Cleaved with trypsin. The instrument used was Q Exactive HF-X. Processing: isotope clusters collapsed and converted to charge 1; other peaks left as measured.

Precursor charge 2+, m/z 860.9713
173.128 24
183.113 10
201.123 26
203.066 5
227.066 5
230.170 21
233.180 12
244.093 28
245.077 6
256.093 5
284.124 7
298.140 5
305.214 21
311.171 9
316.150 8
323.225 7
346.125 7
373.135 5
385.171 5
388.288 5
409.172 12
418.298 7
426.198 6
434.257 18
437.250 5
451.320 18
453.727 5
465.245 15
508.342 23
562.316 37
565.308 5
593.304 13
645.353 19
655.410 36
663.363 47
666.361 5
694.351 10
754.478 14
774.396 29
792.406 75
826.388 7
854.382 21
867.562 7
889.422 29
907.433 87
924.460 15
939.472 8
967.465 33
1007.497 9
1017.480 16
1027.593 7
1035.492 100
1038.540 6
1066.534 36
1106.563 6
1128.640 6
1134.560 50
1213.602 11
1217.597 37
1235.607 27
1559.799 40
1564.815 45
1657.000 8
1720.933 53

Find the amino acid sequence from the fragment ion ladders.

The precursor m/z of 860.9713 at charge 2+ translates to a neutral mass of 1719.928 Da.

y series, C-terminal end first, starting from the mass of water plus a proton (19.018):
y1 451.320: +432.302 = K(+304.21)
y2 508.342: +57.022 = G
y3 655.410: +147.068 = F
y4 754.478: +99.068 = V
y5 867.562: +113.084 = L/I
y6 1027.593: +160.031 = C(+57.02)
y7 1128.640: +101.047 = T
Gap between the last y ion and the whole peptide (MH+): 592.30 = a gap, perhaps C(+57.02) + Q, after taking off the terminal +304.21

From the N-terminus, the b series, with one proton (1.007) as its origin:
b1 465.245: +464.238 = C(+57.02) with the terminal +304.21
b2 593.304: +128.059 = Q
b3 694.351: +101.047 = T
b4 854.382: +160.031 = C(+57.02)
b5 967.465: +113.083 = L/I
b6 1066.534: +99.069 = V
b7 1213.602: +147.068 = F
Going from the last b ion to the whole peptide (MH+ minus water): 489.32 = a gap, perhaps G + K(+304.21)

Result: (+304.21)-C(+57.02)QTC(+57.02)LVFGK(+304.21), 1719.930 Da (calculated). The ladders do not distinguish L from I.

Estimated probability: 99%
Marked peaks: 1720.933 is prec; 1066.534 is b6; 655.410 is y3; 967.465 is b5; 508.342 is y2; 854.382 is b4; 305.214 is cleaved tag; 451.320 is y1; 465.245 is b1; 754.478 is y4; 593.304 is b2; 1213.602 is b7; 694.351 is b3; 939.472 is a5; 826.388 is a4; 1027.593 is y6; 867.562 is y5; 1038.540 is a6; 1128.640 is y7; 666.361 is a3; 437.250 is a1; 565.308 is a2